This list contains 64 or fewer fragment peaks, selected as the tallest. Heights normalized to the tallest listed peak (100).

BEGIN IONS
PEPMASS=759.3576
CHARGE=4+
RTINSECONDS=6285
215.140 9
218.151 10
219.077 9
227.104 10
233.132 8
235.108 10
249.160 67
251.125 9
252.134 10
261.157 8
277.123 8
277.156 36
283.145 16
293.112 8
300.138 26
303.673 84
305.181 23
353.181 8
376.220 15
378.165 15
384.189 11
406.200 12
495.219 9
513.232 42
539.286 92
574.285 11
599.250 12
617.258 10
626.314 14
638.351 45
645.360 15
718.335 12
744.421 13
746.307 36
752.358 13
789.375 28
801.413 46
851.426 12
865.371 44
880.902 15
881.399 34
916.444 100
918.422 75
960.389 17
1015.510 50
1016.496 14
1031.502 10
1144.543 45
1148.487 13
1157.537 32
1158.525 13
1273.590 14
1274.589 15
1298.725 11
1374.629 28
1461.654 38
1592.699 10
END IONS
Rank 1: IYEPASGAELGSVPAMSTEEVDYVYASAK
Match confidence: good, 90%
Other candidates: none
Molecular formula: C134H204N30O48S; Mass error: -5.0 ppm; Cleavages seen: 21 of 28; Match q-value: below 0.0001; Source protein: NADP-dependent glyceraldehyde-3-phosphate dehydrogenase (gapN, Q59931); Residues: 22-50
Peak assignments:
y8	916.44
y5	539.29
b9	918.42
a2	249.16
y9	1015.51
y7	801.41
y6	638.35
y10	1144.54
internal-PASGAE	513.23
y13	1461.65
b2	277.16
b12-H2O	1157.54
b8	789.38
y12	1374.63
internal-PAM	300.14
y3	305.18
y11 isotope	1274.59
y16^2	880.90
y4	376.22
internal-VDY	378.17
y11	1273.59
b3	406.20
b7	718.34
internal-PASGA	384.19
b5	574.29
internal-PAMSTE	617.26
b10	1031.50
internal-YA	235.11
internal-EP	227.10
y14	1592.70
y2	218.15
internal-YE	293.11

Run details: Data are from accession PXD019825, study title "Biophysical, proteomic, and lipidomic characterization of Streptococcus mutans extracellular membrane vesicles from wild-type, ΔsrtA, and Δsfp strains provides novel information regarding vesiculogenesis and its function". Source species: Streptococcus mutans serotype C. The sample: material: cytoplasmic membrane; medium: Terleckyj defined medium; genotype: wild type. Protease: trypsin. MS/MS acquired on Q Exactive HF.